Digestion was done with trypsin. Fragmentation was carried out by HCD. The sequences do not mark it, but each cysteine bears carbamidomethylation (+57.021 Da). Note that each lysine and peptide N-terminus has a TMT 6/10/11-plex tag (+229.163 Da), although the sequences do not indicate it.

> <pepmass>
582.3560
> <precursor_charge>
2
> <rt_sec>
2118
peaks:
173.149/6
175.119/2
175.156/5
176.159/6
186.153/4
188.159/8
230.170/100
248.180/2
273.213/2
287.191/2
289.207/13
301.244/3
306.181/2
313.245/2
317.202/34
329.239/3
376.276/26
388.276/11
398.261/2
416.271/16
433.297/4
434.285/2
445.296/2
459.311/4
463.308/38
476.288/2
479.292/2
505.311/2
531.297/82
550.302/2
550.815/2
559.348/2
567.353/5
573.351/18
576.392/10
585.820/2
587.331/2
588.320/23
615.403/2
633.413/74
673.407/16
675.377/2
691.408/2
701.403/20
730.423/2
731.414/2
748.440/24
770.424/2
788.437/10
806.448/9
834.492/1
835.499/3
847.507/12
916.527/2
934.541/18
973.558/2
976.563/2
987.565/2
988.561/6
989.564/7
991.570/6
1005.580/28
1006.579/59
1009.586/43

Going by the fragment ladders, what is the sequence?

Precursor m/z 582.3560, charge 2+, neutral mass 1162.697 Da.

y-ion ladder, read starting at the C-terminus, from H2O plus a proton (19.018):
y1 376.276: +357.258 = K(+229.16)
y2 463.308: +87.032 = S
y3 576.392: +113.084 = L/I
y4 633.413: +57.021 = G
y5 748.440: +115.027 = D
y6 847.507: +99.067 = V
Interval from the last y ion to the full peptide (MH+): 316.20 = S with the terminal +229.16

Starting from a proton (1.007), the b series reads from the N-terminus:
b1 317.202: +316.195 = S with the terminal +229.16
b2 416.271: +99.069 = V
b3 531.297: +115.026 = D
b4 588.320: +57.023 = G
b5 701.403: +113.083 = L/I
b6 788.437: +87.034 = S
(MH+ - H2O) less the final b ion: 357.26 = K(+229.16)

matched_peptide = SVDGISK; calculated_mass = 1162.696 Da. The steps do not tell L from I, so the letters chosen there are not shown by the ladders.

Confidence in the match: 0.99
Annotated peaks: 376.28 y1 +K | 463.31 y2 +S | 576.39 y3 +I | 633.41 y4 +G | 748.44 y5 +D | 847.51 y6 +V | 317.20 b1 +S | 416.27 b2 +V | 531.30 b3 +D | 588.32 b4 +G | 701.40 b5 +I | 788.44 b6 +S | 445.30 y2-H2O | 615.40 y4-H2O | 730.42 y5-H2O | 731.41 y5-NH3 | 398.26 b2-H2O | 770.42 b6-H2O | 289.21 a1 | 388.28 a2 | 673.41 a5 | 573.35 p-H2O++ | 230.17 cleaved tag